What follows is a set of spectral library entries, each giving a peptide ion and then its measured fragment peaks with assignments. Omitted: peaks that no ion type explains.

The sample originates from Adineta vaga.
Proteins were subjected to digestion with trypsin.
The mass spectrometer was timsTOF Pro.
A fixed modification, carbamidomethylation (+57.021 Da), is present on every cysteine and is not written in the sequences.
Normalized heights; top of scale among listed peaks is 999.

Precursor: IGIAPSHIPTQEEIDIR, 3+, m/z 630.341
242.1510	47	internal-GIA
271.1732	40	y2-17
284.1987	128	b3
288.2051	157	y2
322.1528	104	internal-PSH
327.2393	44	a4
338.6925	59	b7^2+
355.2339	176	b4
435.2352	325	internal-PSHI
456.2075	51	internal-PTQE
516.3186	123	y4
550.7856	223	y9^2+
645.3528	230	y5
648.3838	69	a7
675.8597	139	y11^2+
676.3823	429	b7
719.3702	43	y12^2+
719.8709	45	y12^2+ isotope
767.8984	903	y13^2+
774.3958	298	y6
789.4663	95	b8
794.4091	97	y14-18^2+
803.4144	522	y14^2+
859.9573	248	y15^2+
885.4354	69	y7-17
888.4709	999	y16^2+
902.4575	146	y7
1003.5018	67	y8
1082.5540	35	y9-18
1083.5438	52	y9-17
1100.5586	832	y9
Chance of being right: 0.99

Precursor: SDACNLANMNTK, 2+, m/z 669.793
232.0765	29	internal-AC
248.1591	51	y2
274.1033	92	b3
345.1752	47	y3-17
362.2054	126	y3
388.1641	39	internal-CNL
406.1410	55	a4
434.1347	96	b4
476.2206	37	y4-17
493.2429	286	y4
524.7365	54	y9-17^2+
530.1691	45	b5-18
531.1513	164	b5-17
533.2524	64	y9^2+
548.1782	84	b5
560.2492	41	y10-17^2+
590.2621	43	y5-17
607.2899	390	y5
644.2369	125	b6-17
661.2762	289	precursor-17^2+
678.3254	999	y6
715.2849	60	b7-17
732.2968	38	b7
791.4108	466	y7
846.3465	26	b8
888.4284	106	y8-17
905.4501	502	y8
977.3656	27	b9
1048.4585	33	y9-17
1065.4846	157	y9
1136.5183	31	y10
1137.5201	40	y10 isotope
Chance of being right: 0.99